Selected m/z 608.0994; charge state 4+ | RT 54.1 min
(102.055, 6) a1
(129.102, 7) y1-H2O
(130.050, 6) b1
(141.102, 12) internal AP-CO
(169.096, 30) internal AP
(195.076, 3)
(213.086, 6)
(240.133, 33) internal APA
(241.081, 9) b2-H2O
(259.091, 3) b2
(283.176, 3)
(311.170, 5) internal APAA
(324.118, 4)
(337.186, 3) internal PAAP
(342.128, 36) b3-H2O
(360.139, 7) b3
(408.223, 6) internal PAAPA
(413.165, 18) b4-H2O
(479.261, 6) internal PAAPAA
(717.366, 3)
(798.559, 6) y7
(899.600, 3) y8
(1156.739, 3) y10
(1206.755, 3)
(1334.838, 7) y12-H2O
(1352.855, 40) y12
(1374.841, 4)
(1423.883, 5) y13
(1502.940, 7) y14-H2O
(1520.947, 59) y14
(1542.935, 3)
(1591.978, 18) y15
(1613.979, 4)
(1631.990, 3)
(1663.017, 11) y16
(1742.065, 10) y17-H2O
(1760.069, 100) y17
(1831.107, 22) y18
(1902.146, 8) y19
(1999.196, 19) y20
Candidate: [Acetyl]-SETAPAAPAAPAPVEKTPVKKKAK [99%]
PTMs: acetylation on the N-terminus
Formula: C109H185N29O33
Calculated mass: 2428.3690 Da
Explained intensity: 94%
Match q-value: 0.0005
From protein: Histone H1.3 (H1-3, P43277)
Taxon: Mus musculus
Measured neutral mass: 2428.368 Da

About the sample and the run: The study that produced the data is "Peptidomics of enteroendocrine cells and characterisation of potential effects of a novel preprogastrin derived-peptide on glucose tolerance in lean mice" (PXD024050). Sample origin: Mus musculus. No digest: the peptides were measured without adding a protease. Instrument used: Q Exactive.